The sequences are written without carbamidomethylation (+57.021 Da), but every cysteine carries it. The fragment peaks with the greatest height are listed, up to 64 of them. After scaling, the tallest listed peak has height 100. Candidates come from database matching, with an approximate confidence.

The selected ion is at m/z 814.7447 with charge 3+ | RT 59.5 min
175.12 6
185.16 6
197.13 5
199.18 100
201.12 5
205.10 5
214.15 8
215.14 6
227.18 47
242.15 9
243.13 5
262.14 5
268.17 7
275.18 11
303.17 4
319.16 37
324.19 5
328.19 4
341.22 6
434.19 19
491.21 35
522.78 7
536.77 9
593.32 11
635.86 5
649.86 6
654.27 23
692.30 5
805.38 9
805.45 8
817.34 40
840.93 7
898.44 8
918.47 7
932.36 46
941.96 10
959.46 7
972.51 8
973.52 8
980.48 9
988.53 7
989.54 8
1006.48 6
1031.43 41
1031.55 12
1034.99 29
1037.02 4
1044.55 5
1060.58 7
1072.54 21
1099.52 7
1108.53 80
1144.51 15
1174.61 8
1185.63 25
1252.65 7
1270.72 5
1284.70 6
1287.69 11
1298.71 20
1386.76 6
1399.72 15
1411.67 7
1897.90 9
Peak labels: {"262.14": "y2", "319.16": "y3", "434.19": "y4", "491.21": "y5", "654.27": "y6", "817.34": "y7", "932.36": "y8", "1031.43": "y9", "1144.51": "y10", "1411.67": "y13", "840.93": "y15++", "941.96": "y17++", "1006.48": "y18++", "1034.99": "y19++", "1108.53": "y20++", "227.18": "b2", "918.47": "b8", "1031.55": "b9", "1185.63": "b11", "593.32": "b11++", "1298.71": "b12", "649.86": "b12++", "1099.52": "y20-H2O++", "199.18": "a2", "1270.72": "a12", "205.10": "int FG", "268.17": "int LPG", "328.19": "int IVD"}
Ranking:
1. LIFGESDRLPGLIVDYYGN[+0.9840]GDK (0.99)
Elemental formula: C111H168N26O36
Theoretical neutral mass: 2441.2115 Da
Explained intensity: 70%
Bonds covered: 17 of 21
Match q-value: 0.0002
Residues whose order the peaks leave open: S6-D7, P10-G11, D21-K22

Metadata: Sample from Cupriavidus necator H16. Sample details: strain: H16 (DSM 428); genome: GCA_000009285.2; material: whole cells; setting: chemostat steady state; medium: minimal medium, ammonium limitation (fructose carbon source); dilution rate: 0.20 per hour. The protein sample was treated with trypsin for digestion. Instrument: Q Exactive HF (fragmentation by HCD).